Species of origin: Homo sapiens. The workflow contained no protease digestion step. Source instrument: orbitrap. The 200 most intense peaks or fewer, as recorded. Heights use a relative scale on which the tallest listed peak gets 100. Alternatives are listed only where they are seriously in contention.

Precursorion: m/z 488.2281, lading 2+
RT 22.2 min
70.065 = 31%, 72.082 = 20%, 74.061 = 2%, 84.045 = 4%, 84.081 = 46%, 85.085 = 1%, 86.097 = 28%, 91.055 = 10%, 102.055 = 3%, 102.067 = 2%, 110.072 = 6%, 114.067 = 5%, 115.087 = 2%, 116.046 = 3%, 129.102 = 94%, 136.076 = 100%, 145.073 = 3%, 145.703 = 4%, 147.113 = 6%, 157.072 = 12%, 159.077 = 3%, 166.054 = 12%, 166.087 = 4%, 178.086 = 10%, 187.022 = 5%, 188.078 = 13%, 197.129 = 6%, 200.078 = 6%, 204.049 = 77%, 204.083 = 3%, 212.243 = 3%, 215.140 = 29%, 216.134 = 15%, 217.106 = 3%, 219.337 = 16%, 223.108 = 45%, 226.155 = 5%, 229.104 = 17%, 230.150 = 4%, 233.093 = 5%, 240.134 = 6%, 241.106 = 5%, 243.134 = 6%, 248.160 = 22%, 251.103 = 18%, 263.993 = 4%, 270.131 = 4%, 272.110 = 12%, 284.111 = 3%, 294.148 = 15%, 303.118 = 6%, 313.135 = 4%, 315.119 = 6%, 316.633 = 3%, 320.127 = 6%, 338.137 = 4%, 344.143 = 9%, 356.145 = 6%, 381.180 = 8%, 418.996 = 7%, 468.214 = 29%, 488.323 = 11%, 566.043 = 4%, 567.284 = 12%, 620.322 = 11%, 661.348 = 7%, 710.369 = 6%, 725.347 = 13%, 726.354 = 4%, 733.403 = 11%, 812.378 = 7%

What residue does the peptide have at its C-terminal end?
Methionine, written M.

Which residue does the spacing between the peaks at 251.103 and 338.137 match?
The distance between the peaks is 87.034, which fits the residue mass of serine (S), 87.032.

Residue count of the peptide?
9 amino acid residues.

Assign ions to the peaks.
  166.054 y1
  294.148 y2
  381.180 y3
  468.214 y4
  567.284 y5
  725.347 y7
  812.378 y8
  251.103 b2
  338.137 b3
  102.055 y1-CH4SO
  230.150 y2-CH4SO
  661.348 y7-CH4SO
  233.093 b2-H2O
  320.127 b3-H2O
  223.108 a2
  72.082 V immonium
  84.081 K-NH3 immonium
  136.076 Y immonium
  85.085 K-NH3 immonium iso1
  726.354 y7 iso1

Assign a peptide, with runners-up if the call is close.
YSSAVSSKM(ox) (almost certain, 99%)

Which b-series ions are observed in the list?
b2 and b3.

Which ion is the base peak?
m/z 136.076 represents Y immonium, namely the immonium ion of tyrosine.